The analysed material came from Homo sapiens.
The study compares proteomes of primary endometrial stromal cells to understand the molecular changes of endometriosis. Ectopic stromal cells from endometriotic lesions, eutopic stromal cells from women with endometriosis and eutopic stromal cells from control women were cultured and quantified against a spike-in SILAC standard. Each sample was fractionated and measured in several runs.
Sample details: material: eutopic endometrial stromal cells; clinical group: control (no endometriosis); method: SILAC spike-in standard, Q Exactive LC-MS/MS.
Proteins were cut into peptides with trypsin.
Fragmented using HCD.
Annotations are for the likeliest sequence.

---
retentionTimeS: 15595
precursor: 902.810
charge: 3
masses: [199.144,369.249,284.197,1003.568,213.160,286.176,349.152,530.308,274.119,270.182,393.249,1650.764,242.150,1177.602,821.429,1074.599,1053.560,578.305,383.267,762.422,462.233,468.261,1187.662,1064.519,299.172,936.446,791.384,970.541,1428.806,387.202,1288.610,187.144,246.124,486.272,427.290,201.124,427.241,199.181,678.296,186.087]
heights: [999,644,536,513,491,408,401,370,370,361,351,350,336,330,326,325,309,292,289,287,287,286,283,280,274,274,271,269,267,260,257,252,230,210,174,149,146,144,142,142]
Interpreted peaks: 199.144 b_2, 270.182 VLG internal, 284.197 LGI internal, 299.172 LAN internal, 349.152 ANY internal, 369.249 b_4, 383.267 VLGI internal, 393.249 y_3, 462.233 LANY internal, 530.308 y_4, 821.429 y_6, 936.446 y_7, 1064.519 y_8, 1177.602 y_9, 1288.610 y_10-NH3, 1650.764 y_13
Rank 1: VVLGILANYLSEEQLQDYQHFVK (0.90)
Chemical formula: C125H192N30O37; Calculated mass: 2705.4065 Da; Intensity explained: 49%; Backbone bonds with an ion: 9 of 22; From protein: Protein Shroom3 (SHROOM3, Q8TF72); Observed mass: 2705.408 Da; Residues whose order the peaks leave open: L3-G4, I5-L10, S11-Q14, Y18-Q19, F21-K23